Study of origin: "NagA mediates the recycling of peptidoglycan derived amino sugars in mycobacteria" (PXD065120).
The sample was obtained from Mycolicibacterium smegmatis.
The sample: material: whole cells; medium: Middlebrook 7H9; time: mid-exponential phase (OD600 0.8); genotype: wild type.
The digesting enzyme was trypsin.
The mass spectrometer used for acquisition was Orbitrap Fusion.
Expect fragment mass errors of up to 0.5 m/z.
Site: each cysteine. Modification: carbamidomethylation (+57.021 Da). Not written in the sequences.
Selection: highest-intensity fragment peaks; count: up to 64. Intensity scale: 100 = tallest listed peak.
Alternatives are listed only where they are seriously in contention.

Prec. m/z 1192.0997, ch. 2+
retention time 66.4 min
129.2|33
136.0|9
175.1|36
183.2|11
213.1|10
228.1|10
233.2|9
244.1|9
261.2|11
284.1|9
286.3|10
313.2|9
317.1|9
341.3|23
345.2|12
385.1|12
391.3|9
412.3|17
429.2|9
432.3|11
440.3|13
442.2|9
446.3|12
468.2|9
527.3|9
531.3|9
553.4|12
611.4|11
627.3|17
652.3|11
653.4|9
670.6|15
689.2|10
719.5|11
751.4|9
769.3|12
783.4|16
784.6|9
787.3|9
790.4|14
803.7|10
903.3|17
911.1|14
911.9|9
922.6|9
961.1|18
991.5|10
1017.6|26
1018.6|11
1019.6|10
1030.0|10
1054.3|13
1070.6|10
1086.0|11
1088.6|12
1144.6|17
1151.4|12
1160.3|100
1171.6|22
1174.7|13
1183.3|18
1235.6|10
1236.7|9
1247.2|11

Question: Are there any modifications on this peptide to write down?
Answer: Yes, this peptide carries oxidation on M12.

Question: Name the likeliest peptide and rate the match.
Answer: VLAGVTEIVHEM[Oxidation]AGGLTGGEEAAR
Chance of being right: 99%
Close rivals: none close

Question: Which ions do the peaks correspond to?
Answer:
y1 175.1
y11 1017.6
b4 341.3
precursor-H2O²⁺ 1183.3
a5 412.3
b8 783.4
y8 790.4
b5 440.3
y4 446.3
y12 1088.6
y11 iso1 1018.6
y22²⁺ 1086.0
b7-H2O 652.3
y2-H2O 228.1
b10 1019.6
y12-H2O 1070.6
b2 213.1
a10 991.5
y7 689.2
y13 1235.6
a4 313.2
y15²⁺ 751.4
y4-NH3 429.2
b8 iso1 784.6
b3 284.1
y13 iso1 1236.7
y3 317.1

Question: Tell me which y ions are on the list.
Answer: y1, y3, y4, y7, y8, y11, y12, y13, y15 and y22.

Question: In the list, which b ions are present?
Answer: b2, b3, b4, b5, b8 and b10.

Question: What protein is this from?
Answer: Arginine biosynthesis bifunctional protein ArgJ (argJ, A0QYT1), residues 134 to 157.